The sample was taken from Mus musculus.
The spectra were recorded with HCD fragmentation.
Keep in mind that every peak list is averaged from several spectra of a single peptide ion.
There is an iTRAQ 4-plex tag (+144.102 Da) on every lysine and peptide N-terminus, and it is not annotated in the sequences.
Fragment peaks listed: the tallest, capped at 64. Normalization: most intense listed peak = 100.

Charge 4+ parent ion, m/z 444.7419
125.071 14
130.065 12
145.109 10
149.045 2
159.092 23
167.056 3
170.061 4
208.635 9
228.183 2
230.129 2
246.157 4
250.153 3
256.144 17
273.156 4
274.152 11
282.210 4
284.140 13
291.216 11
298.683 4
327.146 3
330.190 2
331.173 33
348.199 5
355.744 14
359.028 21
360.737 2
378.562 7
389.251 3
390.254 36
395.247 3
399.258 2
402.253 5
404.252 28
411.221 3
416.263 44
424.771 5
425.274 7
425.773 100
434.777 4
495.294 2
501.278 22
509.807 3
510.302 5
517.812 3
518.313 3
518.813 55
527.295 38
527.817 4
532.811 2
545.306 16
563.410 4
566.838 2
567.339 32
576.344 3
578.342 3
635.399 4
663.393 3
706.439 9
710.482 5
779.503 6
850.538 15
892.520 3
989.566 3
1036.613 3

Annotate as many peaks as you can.
425.773 y5-H3PO4²⁺, 518.813 y6-H3PO4²⁺, 416.263 a3, 527.295 b4-H2O, 390.254 y4-H3PO4²⁺, 331.173 b2, 567.339 y7-H3PO4²⁺, 159.092 immonium W, 256.144 int(PW-CO), 545.306 b4, 850.538 y5-H3PO4, 355.744 y3²⁺, 284.140 int(PW), 291.216 y1, 274.152 b1, 145.109 tag ion, 779.503 y4-H3PO4, 710.482 y3, 282.210 y2²⁺, 246.157 a1, 563.410 y2, 1036.613 y6-H3PO4, 411.221 y7³⁺

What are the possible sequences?
  EGITPWAS(+79.97)FKK - very strong

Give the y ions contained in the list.
y1, y2, y3 and y7.

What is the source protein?
A-kinase anchor protein 12 (Akap12, Q9WTQ5), residues 591 to 601.